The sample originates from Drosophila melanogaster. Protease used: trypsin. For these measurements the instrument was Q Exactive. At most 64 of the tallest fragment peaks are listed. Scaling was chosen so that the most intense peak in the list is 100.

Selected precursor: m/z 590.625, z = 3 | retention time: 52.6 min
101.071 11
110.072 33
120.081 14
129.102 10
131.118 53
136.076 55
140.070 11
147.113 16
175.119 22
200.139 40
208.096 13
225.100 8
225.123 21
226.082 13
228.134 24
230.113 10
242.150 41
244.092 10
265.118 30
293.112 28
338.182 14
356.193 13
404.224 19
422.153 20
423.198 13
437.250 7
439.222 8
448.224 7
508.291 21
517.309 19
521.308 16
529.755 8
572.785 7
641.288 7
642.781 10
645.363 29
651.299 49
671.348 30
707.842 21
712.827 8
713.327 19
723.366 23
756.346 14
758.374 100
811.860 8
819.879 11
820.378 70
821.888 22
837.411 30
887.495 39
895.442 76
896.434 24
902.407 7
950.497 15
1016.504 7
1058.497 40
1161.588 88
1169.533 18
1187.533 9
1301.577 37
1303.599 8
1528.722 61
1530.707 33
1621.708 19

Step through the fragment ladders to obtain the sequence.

The precursor appears at m/z 590.625 with charge 3+; its neutral mass is 1768.853 Da.

Here is the y series, read from the C-terminus and starting from water plus a proton (19.018):
y1 175.119: +156.101 = R
y2 338.182: +163.063 = Y
y3 437.250: +99.068 = V
y4 508.291: +71.041 = A
y5 671.348: +163.057 = Y
y6 758.374: +87.026 = S
y7 895.442: +137.068 = H
y8 1058.497: +163.055 = Y
y9 1187.533: +129.036 = E
y10 1301.577: +114.044 = N
y12 1528.722: +227.145 = a gap that fits A + R, or K + V, or L/I + N, or Q + V (order open)
Intact peptide (MH+) less the final y ion: 241.14 = a gap that fits L/I + Q (order open)

Take a proton (1.007) as the start and read the b series from the N-terminus:
b2 242.150: +241.143 = a gap that fits L/I + Q (order open)
b3 356.193: +114.043 = N

Between the cleavages of b 356.193 and y 1301.577, by the precursor mass: 113.10 = L/I

Putting the steps together: [gap 241.143]NLNEYHSYAVYR. This is not a full sequence. I and L are not distinguished.

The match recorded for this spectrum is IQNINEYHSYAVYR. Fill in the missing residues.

- IQ: calculated 241.143, observed 241.143
The whole peptide comes to 1768.853 Da, against 1768.853 measured.

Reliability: 99%
Peak annotations: 101.071: Imm-Q | 110.072: Imm-H | 136.076: Imm-Y | 175.119: y1 | 200.139: int(NI-CO) | 225.100: int(HS) | 225.123: b2-NH3 | 226.082: int(NE-H2O) | 228.134: int(NI) | 242.150: b2 | 244.092: int(NE) | 338.182: y2 | 356.193: b3 | 437.250: y3 | 439.222: y7-H2O²⁺ | 448.224: y7²⁺ | 508.291: y4 | 529.755: y8²⁺ | 642.781: y10-NH3²⁺ | 651.299: y10²⁺ | 671.348: y5 | 707.842: y11²⁺ | 756.346: y12-NH3²⁺ | 758.374: y6 | 819.879: y13-H2O²⁺ | 820.378: y13-NH3²⁺ | 895.442: y7 | 1058.497: y8 | 1169.533: y9-H2O | 1187.533: y9 | 1301.577: y10 | 1528.722: y12
Further peaks fit a co-eluting peptide: YEELQITAGR (2+, m/z 590.31): 293.112: b2 | 404.224: y4 | 422.153: b3 | 517.309: y5 | 645.363: y6 | 887.495: y8